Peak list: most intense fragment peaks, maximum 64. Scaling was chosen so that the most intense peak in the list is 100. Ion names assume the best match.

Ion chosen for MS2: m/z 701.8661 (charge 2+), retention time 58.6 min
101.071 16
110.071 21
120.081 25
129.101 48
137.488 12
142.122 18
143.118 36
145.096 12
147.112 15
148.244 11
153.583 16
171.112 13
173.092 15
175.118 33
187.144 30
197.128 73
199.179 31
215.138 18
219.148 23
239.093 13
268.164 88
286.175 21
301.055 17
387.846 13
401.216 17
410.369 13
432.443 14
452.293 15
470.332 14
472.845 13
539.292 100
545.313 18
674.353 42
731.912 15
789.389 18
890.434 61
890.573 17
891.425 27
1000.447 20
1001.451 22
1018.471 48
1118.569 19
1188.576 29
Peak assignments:
ion	m/z
y1	175.118
y4	545.313
y5	674.353
y6	789.389
y7	890.434
y10	1188.576
b2	215.138
b3	286.175
y8-NH3	1001.451
b2-H2O	197.128
b3-H2O	268.164
a2	187.144
Imm-Q	101.071
Putative peptide: ITAVQTDEALWR - 99%
Calculated monoisotopic mass: 1401.7252 Da | Precursor error: -5.4 ppm | Bonds covered: 7 of 11 | Source protein: Zinc-ribbon domain-containing protein (NITMOv2_0398, A0A0K2G7I2) | Protein's organism: Nitrospira moscoviensis | Precursor neutral mass: 1401.718 Da | Order not fixed by the main ion series: I1-T2, V4-Q5, A9-W11

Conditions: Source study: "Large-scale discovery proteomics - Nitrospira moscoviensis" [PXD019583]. Derived from Nitrospira moscoviensis. Experimental condition: run type: fraction series; strain: M-1; genome: NZ_CP011801.1; material: cells; medium: NOB mineral salts medium with nitrite; setting: membrane bioreactor, steady state; extract: soluble protein fraction, high pH reversed-phase fractionated; fraction: high pH fraction 5. Protein digestion was performed with trypsin. Instrument used: Q Exactive.